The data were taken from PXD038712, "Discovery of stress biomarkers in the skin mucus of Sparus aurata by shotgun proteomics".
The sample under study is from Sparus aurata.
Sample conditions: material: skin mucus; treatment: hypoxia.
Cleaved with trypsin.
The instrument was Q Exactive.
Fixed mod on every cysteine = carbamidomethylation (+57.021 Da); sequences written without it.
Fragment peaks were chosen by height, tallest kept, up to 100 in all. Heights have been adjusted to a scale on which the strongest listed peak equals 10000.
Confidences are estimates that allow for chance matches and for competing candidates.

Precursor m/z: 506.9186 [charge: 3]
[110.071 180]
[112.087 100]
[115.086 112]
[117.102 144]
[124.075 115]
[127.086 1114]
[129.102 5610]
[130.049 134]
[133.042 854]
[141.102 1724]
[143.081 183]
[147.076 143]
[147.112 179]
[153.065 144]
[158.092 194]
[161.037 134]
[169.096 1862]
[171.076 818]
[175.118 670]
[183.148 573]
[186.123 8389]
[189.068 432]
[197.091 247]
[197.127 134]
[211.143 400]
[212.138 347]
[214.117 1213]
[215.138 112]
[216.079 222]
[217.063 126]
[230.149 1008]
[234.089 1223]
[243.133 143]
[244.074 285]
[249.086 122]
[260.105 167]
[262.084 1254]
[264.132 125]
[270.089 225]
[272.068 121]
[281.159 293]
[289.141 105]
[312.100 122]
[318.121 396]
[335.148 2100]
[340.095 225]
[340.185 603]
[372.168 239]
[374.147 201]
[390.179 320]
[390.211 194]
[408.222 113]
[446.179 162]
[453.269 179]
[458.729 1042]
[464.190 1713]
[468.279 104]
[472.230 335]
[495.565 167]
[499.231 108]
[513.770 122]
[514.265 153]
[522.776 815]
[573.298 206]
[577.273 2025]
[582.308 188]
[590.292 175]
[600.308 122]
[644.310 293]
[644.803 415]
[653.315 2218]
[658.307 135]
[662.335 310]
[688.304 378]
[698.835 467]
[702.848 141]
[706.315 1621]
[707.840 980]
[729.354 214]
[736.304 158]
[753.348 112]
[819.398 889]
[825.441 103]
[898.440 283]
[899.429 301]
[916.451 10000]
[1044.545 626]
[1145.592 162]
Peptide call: NVCTKPLEIECR
Probability: 0.99
PTMs: only the fixed ones | Elemental formula: C62H107N19O21S2 | Precursor error: +0.6 ppm | Bond coverage: 11 of 11 | Order taken from the database: none
Marked peaks: y1 (175.118), y2 (335.148), y3 (464.190), y4 (577.273), y4++ (289.141), y5 (706.315), y6 (819.398), y7 (916.451), y7++ (458.729), y8 (1044.545), y8++ (522.776), y9 (1145.592), y9++ (573.298), y10++ (653.315), y11++ (702.848), b2 (214.117), b3 (374.147), y1-NH3 (158.092), y2-NH3 (318.121), y3-H2O (446.179), y5-H2O (688.304), y7-H2O (898.440), y7-NH3 (899.429), y8-H2O++ (513.770), y8-NH3++ (514.265), y10-H2O++ (644.310), y10-NH3++ (644.803), b2-NH3 (197.091), a2 (186.123), int. PL-CO (183.148), int. PL (211.143), int. TK-H2O (212.138), int. LE-CO (215.138), int. TK (230.149), int. CT-CO (234.089), int. LE (243.133), int. CT-H2O (244.074), int. VC (260.105), int. CT (262.084), int. PLE (340.185), int. CTK-H2O (372.168), int. CTK (390.179), int. PLEI (453.269), int. KPLE (468.279), int. PLEIE (582.308), imm R-NH3 (112.087), imm C(cam) (133.042)